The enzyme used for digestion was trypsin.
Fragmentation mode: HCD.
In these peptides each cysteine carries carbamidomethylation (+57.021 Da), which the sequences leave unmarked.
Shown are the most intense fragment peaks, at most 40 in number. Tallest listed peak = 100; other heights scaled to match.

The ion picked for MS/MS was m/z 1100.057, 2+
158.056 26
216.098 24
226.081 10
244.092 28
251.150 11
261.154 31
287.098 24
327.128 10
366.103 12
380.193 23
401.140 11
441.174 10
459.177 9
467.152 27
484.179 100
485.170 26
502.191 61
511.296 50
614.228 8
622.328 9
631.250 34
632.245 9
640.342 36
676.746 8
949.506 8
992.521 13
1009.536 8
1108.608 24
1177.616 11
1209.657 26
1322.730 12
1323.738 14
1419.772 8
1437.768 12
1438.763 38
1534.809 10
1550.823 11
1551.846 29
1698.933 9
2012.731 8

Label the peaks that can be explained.
y2 +NK 261.154; y4 +HL 511.296; y5 +E 640.342; y8 +QQI 1009.536; y9 +V 1108.608; y10 +T 1209.657; y11 +L 1322.730; y12 +D 1437.768; b1 +[Carbamyl]-N 158.056; b2 +E 287.098; b3 +N 401.140; b4 +T 502.191; y5-H2O 622.328; y8-NH3 992.521; y12-H2O 1419.772; b4-H2O 484.179; b5-H2O 631.250; int(NT) 216.098; int(EN-H2O) 226.081; int(EN) 244.092; int(HL) 251.150; int(IEH) 380.193; y11 isotope 1323.738

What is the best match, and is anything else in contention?
[Carbamyl]-NENTFLDLTVQQIEHLNK
Match confidence: near certain
Close rivals: none